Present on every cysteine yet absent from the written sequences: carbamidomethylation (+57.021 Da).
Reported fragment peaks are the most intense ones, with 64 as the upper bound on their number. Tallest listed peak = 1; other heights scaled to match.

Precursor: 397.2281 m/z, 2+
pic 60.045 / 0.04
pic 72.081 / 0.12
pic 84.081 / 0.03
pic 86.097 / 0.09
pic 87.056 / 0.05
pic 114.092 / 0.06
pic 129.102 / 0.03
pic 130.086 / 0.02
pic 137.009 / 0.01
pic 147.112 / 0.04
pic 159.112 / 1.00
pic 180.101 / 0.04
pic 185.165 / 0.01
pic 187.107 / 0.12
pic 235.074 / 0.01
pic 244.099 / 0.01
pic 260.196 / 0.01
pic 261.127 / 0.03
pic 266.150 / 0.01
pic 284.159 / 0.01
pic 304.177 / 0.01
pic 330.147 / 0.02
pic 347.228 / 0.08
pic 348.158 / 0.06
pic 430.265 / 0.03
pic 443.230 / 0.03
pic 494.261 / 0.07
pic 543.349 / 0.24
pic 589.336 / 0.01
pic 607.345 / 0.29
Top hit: SVLM(+15.99)SLK [0.99]
Molecular formula: C34H64N8O11S
Monoisotopic mass: 792.4415 Da
Mass error: +0.2 ppm
Matched intensity: 91%
Peak assignments:
  60.05 a1
  72.08 imm(V)
  84.08 imm(K-NH3)
  86.10 imm(L/I)
  129.10 y1-H2O
  130.09 y1-NH3
  147.11 y1
  159.11 a2
  187.11 b2
  235.07 int M(+15.99)S
  260.20 y2
  261.13 int LM(+15.99)
  304.18 y5++
  330.15 int LM(+15.99)S-H2O
  347.23 y3
  348.16 int LM(+15.99)S
  430.27 y4-CH4SO
  494.26 y4
  543.35 y5-CH4SO
  589.34 y5-H2O
  607.35 y5

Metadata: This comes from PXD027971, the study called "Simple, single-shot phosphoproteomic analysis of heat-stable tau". Organisms in this study: Macaca mulatta and Rattus norvegicus. The sample: material: dorsolateral prefrontal cortex; time: 7 years of age; age group: young; extract: heat-stable fraction, total lysate (unenriched). The digesting enzyme was trypsin. Acquired on Q Exactive.